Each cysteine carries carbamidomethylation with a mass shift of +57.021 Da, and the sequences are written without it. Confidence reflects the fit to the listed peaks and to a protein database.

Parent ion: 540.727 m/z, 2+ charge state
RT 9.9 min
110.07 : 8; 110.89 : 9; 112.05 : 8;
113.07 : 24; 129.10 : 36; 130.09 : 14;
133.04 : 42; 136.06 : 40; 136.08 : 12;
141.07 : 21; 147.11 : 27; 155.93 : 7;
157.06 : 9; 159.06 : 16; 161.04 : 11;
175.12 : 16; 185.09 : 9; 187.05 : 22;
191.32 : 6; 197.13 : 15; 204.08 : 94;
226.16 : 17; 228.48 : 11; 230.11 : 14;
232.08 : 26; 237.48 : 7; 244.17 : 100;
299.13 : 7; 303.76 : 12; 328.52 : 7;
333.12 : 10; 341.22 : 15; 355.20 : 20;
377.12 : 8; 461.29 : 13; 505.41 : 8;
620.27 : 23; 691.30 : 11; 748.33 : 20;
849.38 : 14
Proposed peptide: CATGASCEPK - near certain, 99%
Chemical formula: C41H69N13O17S2 | Backbone bonds with an ion: 6 of 9 | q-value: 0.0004 | Protein match: Asperous, isoform A (aspr, Q9W5X1) | Location: 400-409 | Observed mass: 1079.439 Da | Stretches of unproven order: C1-A2, S6-E8
Fragment matches:
ion	m/z
y1	147.11
y2	244.17
y5	620.27
y6	691.30
y7	748.33
y8	849.38
b2	232.08
b3	333.12
y1-H2O	129.10
y1-NH3	130.09
y2-H2O	226.16
y3-H2O	355.20
a1	133.04
a2	204.08
int ATG	230.11
int SCE	377.12

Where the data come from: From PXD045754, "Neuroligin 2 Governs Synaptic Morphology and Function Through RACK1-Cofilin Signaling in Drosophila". Biological source: Drosophila melanogaster. Recorded for this sample: extract: affinity pull-down. Digestion was done with trypsin. Mass spectrometer Q Exactive, fragmentation HCD.